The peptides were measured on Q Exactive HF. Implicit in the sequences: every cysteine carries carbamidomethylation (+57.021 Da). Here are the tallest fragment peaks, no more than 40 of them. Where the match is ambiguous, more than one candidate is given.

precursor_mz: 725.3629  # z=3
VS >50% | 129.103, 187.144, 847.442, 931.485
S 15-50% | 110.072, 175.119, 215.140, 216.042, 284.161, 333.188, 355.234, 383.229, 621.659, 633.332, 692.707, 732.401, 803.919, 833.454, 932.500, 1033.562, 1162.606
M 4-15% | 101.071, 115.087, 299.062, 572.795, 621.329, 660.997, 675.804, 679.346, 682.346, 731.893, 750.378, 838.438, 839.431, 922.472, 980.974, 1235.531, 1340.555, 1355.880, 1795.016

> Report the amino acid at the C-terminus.
R = arginine.

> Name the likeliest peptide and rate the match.
TIS[Phospho]VSGSTAKETVTVGKDGTR - probable; alternatively TISVS[Phospho]GSTAKETVTVGKDGTR - unlikely
The site of the modification is ambiguous.

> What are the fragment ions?
175.12 (y1+ +R), 333.19 (y3+ +GT), 633.33 (y6+ +GKD), 732.40 (y7+ +V), 833.45 (y8+ +T), 1033.56 (y10+ +TV), 1162.61 (y11+ +E), 731.89 (y14++ +TAK), 803.92 (y16++ +GS), 847.44 (y17++ +S), 215.14 (b2+ +TI), 838.44 (y17-H2O++), 931.49 (y19-H3PO4++), 284.16 (b3-H3PO4+), 383.23 (b4-H3PO4+), 572.80 (b12-H3PO4++), 187.14 (a2+), 692.71 (p-H3PO4+++)

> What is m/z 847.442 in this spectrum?
m/z 847.442: y17++, the last 17 residues (SGSTAKETVTVGKDGTR), charge 2+.